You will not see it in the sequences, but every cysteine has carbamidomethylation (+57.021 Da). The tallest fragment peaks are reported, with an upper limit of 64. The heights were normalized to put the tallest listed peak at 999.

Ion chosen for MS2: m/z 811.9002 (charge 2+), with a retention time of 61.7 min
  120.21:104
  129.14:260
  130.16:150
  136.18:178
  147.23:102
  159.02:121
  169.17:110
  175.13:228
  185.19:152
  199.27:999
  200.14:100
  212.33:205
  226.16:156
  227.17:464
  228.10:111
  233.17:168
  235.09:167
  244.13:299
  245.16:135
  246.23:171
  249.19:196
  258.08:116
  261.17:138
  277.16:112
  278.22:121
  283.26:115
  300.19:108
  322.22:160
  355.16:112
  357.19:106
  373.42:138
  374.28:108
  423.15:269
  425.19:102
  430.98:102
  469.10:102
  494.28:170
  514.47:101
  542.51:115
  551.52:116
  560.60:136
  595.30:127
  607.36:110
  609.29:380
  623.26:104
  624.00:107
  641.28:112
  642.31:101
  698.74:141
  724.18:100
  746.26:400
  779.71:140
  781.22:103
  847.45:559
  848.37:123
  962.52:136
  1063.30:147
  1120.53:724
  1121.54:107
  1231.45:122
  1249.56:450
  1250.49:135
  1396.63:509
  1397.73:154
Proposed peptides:
1. LIFEGTDTHWTFR [very high]
Chemical formula: C76H107N19O21
Precursor mass error: -1.9 ppm
Cleavages seen: 10 of 12
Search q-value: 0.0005
Taxon: Homo sapiens
Precursor neutral mass: 1621.786 Da
Fragment annotation:
175.13  y1
322.22  y2
423.15  y3
609.29  y4
746.26  y5
847.45  y6
962.52  y7
1120.53  y9
1249.56  y10
1396.63  y11
698.74  y11^2
227.17  b2
374.28  b3
199.27  a2
120.21  F immonium
159.02  W immonium
848.37  y6+i
1121.54  y9+i
1250.49  y10+i
1397.73  y11+i

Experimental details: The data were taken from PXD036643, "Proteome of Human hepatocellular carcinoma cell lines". organism=Homo sapiens. Recorded for this sample: run type: fraction series; strain: HCCLM3; material: cultured cells; health: hepatocellular carcinoma; medium: DMEM with 10% fetal bovine serum; extract: whole-cell lysate tryptic peptides, high-pH reversed-phase fractionated; fraction: 6. Proteolysis was carried out with trypsin. MS/MS on Q Exactive HF, fragmentation by HCD. Fragment tolerance: 0.5 m/z.